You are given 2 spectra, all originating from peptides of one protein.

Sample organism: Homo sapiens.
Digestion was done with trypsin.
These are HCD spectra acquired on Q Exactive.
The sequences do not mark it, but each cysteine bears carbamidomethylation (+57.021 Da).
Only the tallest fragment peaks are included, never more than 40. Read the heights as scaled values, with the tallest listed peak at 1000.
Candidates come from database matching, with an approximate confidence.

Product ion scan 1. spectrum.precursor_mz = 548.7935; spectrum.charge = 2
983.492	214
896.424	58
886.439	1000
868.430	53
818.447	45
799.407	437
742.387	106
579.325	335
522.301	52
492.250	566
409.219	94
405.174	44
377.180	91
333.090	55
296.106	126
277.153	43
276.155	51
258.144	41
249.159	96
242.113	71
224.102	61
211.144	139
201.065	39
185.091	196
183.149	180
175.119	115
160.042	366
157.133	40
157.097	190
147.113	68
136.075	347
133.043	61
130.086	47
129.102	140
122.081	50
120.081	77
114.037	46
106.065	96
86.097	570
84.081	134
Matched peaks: y1 +R at 175.119, y3 +AY at 409.219, y4 +L at 522.301, y5 +G at 579.325, y6 +Y at 742.387, y7 +G at 799.407, y8 +S at 886.439, y9 +P at 983.492, y9^2 at 492.250, b2 +LP at 211.144, y8-H2O at 868.430, a2 at 183.149, int(PS-CO) at 157.097, int(PS) at 185.091, int(PSG-H2O) at 224.102, int(PSG) at 242.113, int(PSGY) at 405.174, imm L/I at 86.097, imm Y at 136.075
Potential peptides:
#1 LPSGYGLAYR - 99%

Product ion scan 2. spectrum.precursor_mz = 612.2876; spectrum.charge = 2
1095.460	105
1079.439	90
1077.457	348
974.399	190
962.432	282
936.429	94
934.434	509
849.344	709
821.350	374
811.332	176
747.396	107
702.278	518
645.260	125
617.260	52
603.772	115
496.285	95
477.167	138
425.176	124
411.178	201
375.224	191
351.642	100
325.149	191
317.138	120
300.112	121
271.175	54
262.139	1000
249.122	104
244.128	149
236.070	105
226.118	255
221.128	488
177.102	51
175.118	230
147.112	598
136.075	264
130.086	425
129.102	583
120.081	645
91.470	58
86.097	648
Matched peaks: y1 +K at 147.112, y2 +D at 262.139, y3 +I at 375.224, y7 at 747.396, b2 +CR at 317.138, b3 +C at 477.167, b5 +PA at 645.260, b6 +G at 702.278, b6^2 at 351.642, b7 +F at 849.344, b7^2 at 425.176, b8 +I at 962.432, b9 +D at 1077.457, y1-H2O at 129.102, y1-NH3 at 130.086, y2-H2O at 244.128, b2-NH3 at 300.112, a5 at 617.260, a7 at 821.350, a8 at 934.434, p-NH3^2 at 603.772, int(PAG) at 226.118, imm L/I at 86.097, imm F at 120.081
Potential peptides:
#1 CRCPAGFIDK - 99%

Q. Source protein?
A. Protein delta homolog 1 (DLK1, P80370).

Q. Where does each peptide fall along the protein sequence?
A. CRCPAGFIDK (194-203), LPSGYGLAYR (258-267).

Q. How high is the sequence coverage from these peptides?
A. 20 of its 383 residues (5%).